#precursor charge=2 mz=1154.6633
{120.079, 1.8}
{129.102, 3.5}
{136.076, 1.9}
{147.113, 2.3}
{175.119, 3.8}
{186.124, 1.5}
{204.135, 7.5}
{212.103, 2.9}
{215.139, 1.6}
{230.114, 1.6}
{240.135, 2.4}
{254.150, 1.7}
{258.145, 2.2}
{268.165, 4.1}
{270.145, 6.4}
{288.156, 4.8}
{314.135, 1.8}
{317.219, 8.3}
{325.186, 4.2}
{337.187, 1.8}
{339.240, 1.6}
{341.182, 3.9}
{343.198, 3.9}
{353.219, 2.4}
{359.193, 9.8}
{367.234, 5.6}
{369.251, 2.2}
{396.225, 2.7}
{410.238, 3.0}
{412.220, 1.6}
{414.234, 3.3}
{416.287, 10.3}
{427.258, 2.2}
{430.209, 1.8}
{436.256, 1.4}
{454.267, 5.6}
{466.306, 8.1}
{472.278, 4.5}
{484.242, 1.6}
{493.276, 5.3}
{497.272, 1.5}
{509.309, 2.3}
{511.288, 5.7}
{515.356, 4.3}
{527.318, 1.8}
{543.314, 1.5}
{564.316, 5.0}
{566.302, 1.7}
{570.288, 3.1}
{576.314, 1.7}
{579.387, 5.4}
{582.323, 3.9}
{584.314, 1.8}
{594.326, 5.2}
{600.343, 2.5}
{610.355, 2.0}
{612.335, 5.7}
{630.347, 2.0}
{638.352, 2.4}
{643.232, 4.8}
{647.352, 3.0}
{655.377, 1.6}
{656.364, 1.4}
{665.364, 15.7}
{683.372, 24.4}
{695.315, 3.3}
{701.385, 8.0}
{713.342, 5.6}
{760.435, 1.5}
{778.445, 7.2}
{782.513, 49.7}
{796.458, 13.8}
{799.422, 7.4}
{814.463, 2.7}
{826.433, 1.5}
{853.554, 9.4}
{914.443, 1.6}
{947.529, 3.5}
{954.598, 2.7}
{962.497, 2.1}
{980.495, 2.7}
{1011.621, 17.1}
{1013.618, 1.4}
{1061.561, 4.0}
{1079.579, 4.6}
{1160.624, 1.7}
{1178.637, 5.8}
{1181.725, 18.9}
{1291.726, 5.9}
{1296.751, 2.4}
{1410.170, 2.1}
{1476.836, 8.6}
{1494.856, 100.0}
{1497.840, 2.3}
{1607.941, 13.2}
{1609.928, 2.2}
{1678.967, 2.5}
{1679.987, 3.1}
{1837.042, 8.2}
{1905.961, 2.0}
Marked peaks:
147.113  y1
204.135  y2
317.219  y3
416.287  y4
515.356  y5
782.513  y8
853.554  y9
954.598  y10
1011.621  y11
1181.725  y13
1296.751  y14
1494.856  y16
1607.941  y17
1678.967  y18
1837.042  y20
288.156  b3
359.193  b4
472.278  b5
630.347  b7
701.385  b8
814.463  b9
129.102  y1-H2O
186.124  y2-H2O
1476.836  y16-H2O
270.145  b3-H2O
341.182  b4-H2O
454.267  b5-H2O
511.288  b6-H2O
612.335  b7-H2O
683.372  b8-H2O
796.458  b9-H2O
212.103  int GTA-H2O
230.114  int GTA
240.135  int SVA-H2O
258.145  int SVA
268.165  int PGL
314.135  int PTD
343.198  int ALGT
367.234  int PGLV
369.251  int GLVV
466.306  int PGLVV
484.242  int PTDGI
579.387  int PGLVVI
Assignment: TSVALGTALPTDGIGTAPGLVVIGK (prob. 99%)
Mods: none
Elemental formula: C103H178N26O33
Monoisotopic mass: 2307.3050 Da
Precursor error: +3.1 ppm
Backbone bonds with an ion: 17 of 24
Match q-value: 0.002
From protein: IPTL-CTERM protein sorting domain-containing protein (MELA_00855, A0A564ZIL9)
Measured neutral mass: 2307.312 Da
Peptide ends: one end was not made by the enzyme
Residues whose order the peaks leave open: T1-V3, G6-T7, P10-T11, G13-I14, P18-L20

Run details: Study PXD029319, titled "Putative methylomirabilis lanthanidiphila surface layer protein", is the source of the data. Sample: Candidatus Methylomirabilis lanthanidiphila. The sample: material: enriched S-layer patches from bioreactor enrichment culture; medium: nitrite mineral medium with methane; extract: S-layer enrichment (SDS boiling, ultracentrifugation). For digestion, trypsin was used. Analysis was carried out on Q Exactive.